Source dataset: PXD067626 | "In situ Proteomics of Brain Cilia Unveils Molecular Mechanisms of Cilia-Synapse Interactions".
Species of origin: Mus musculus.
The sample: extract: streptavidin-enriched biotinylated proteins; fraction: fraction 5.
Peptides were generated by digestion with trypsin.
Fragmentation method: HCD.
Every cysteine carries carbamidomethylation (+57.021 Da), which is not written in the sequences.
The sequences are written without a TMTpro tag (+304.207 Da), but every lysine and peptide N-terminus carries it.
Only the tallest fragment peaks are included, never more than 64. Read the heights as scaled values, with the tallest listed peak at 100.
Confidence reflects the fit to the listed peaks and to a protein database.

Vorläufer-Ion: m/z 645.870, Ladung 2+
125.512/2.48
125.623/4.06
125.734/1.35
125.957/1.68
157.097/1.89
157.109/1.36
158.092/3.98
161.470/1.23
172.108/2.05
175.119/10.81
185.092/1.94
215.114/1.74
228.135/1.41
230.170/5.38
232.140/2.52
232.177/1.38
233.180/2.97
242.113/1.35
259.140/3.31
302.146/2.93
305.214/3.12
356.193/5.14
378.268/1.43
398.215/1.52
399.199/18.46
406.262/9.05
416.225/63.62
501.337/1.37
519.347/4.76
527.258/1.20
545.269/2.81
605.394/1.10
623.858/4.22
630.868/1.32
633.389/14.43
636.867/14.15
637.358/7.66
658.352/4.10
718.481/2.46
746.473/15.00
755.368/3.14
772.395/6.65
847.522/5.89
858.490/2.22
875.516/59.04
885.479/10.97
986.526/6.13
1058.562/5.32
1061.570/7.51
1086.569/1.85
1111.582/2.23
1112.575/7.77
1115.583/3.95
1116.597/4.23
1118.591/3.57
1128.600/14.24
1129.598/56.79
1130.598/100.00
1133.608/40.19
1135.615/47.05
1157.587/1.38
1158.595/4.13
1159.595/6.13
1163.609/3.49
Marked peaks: 157.097: internal PS-CO | 157.109: y1-H2O | 158.092: y1-NH3 | 175.119: y1 | 185.092: internal PS | 215.114: y2-NH3 | 228.135: internal LN | 232.140: y2 | 242.113: internal PSG | 302.146: y3-NH3 | 305.214: tag ion | 378.268: a1 | 398.215: y4-H2O | 399.199: y4-NH3 | 406.262: b1 | 416.225: y4 | 501.337: b2-H2O | 519.347: b2 | 527.258: y5-H2O | 545.269: y5 | 605.394: a3 | 633.389: b3 | 636.867: prec-H2O 2+ | 637.358: prec-NH3 2+ | 658.352: y6 | 718.481: a4 | 746.473: b4 | 755.368: y7-NH3 | 772.395: y7 | 847.522: a5 | 858.490: b5-NH3 | 875.516: b5 | 885.479: y8
Peptide: TLNLEPSGR (99%)
Molecular formula: C49[13C]7H96N14[15N]2O18 | Monoisotopic mass: 1289.7264 Da | Explained intensity: 45% | Bond coverage: 7 of 8 | Species: Mus musculus | Observed mass: 1289.725 Da | Order not fixed by the main ion series: P6-S7